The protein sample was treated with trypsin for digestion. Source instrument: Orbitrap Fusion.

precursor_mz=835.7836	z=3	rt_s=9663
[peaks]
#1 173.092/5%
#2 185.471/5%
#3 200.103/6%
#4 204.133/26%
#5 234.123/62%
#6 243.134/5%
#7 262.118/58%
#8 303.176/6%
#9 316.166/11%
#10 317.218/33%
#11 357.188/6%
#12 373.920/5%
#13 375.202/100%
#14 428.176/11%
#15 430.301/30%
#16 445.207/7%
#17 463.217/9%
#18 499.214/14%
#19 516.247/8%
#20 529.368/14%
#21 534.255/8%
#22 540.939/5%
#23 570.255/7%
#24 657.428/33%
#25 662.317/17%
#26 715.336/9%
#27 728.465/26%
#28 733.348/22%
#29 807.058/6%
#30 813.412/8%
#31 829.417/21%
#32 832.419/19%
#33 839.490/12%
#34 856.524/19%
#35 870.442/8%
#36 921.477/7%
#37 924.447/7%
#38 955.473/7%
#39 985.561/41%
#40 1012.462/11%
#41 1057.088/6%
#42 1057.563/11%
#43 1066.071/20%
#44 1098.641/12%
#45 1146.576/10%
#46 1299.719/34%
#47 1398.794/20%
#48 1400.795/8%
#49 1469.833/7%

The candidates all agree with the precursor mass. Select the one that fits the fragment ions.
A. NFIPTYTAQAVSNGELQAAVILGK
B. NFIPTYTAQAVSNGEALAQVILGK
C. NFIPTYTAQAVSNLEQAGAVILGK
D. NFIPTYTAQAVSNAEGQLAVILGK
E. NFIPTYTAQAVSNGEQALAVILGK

NFIPTYTAQAVSNLEQAGAVILGK, labeled C. The b and y ions that match come to 11 for A, 13 for B, 15 for C, 11 for D and 11 for E.

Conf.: 0.99
Peaks accounted for: internal-TA = 173.092, internal-AQ = 200.103, y2 = 204.133, a2 = 234.123, internal-LE = 243.134, b2 = 262.118, y3 = 317.218, b3-18 = 357.188, b3 = 375.202, y4 = 430.301, internal-PTYT = 463.217, y5 = 529.368, internal-PTYTA = 534.255, y7 = 657.428, internal-PTYTAQ = 662.317, y8 = 728.465, y9-17 = 839.490, y9 = 856.524, y10 = 985.561, y21-17^2 = 1057.563, y21^2 = 1066.071, y11 = 1098.641, y13 = 1299.719, y14 = 1398.794, y15 = 1469.833